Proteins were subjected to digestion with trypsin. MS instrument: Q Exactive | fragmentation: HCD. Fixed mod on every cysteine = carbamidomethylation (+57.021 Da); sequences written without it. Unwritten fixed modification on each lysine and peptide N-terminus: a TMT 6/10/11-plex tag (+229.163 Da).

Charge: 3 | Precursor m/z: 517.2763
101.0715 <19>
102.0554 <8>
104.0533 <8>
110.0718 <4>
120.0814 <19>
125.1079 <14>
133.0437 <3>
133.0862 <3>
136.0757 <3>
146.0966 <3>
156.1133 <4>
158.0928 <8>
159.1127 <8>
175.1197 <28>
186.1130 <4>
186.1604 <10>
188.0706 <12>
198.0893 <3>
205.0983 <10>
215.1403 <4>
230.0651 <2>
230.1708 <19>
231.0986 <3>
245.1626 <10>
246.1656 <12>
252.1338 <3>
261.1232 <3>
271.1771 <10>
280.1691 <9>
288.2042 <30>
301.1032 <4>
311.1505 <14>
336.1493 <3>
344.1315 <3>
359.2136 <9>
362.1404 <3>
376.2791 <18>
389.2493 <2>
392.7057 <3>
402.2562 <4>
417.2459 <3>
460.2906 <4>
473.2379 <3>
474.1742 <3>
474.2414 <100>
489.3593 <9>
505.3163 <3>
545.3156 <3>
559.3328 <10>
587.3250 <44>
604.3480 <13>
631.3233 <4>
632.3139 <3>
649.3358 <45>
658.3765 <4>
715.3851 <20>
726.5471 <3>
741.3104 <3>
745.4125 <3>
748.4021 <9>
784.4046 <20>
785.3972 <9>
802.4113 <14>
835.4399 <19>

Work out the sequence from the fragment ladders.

Since the precursor at m/z 517.2763 has charge 3+, its neutral mass is 1548.807 Da.

y series (read from the C-terminus; start 19.018, water plus a proton):
y1 175.1197: +156.1019 = R
y2 288.2042: +113.0845 = L/I
y3 417.2459: +129.0417 = E
y5 649.3358: +232.0899 = possibly M + T (order not shown)
y6 748.4021: +99.0663 = V
y7 835.4399: +87.0378 = S
Intact peptide (MH+) less the final y ion: 714.37 = a gap, not read here

The b ladder begins at 1.007 (a proton) and is read from the N-terminus:
b1 359.2136: +358.2063 = E with the terminal +229.16
b2 474.2414: +115.0278 = D
b3 587.3250: +113.0836 = L/I
b4 715.3851: +128.0601 = Q
b5 802.4113: +87.0262 = S

Partial sequence: EDLQSV{232.0899}ELR. L is written for L/I.

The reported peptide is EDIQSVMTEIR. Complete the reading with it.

MT weighs 232.088, for the gap of 232.0899.
Its calculated mass is 1548.802 Da, and the precursor gives 1548.807.

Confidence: 99%
Labelled peaks: 101.0715 -> imm Q; 102.0554 -> imm E; 104.0533 -> imm M; 158.0928 -> y1-NH3; 175.1197 -> y1; 230.1708 -> tag ion; 231.0986 -> internal-TE; 271.1771 -> y2-NH3; 288.2042 -> y2; 344.1315 -> internal-MTE-H2O; 359.2136 -> b1; 362.1404 -> internal-MTE; 417.2459 -> y3; 474.2414 -> b2; 559.3328 -> a3; 587.3250 -> b3; 631.3233 -> y5-H2O; 632.3139 -> y5-NH3; 649.3358 -> y5; 715.3851 -> b4; 748.4021 -> y6; 784.4046 -> b5-H2O; 785.3972 -> b5-NH3; 802.4113 -> b5; 835.4399 -> y7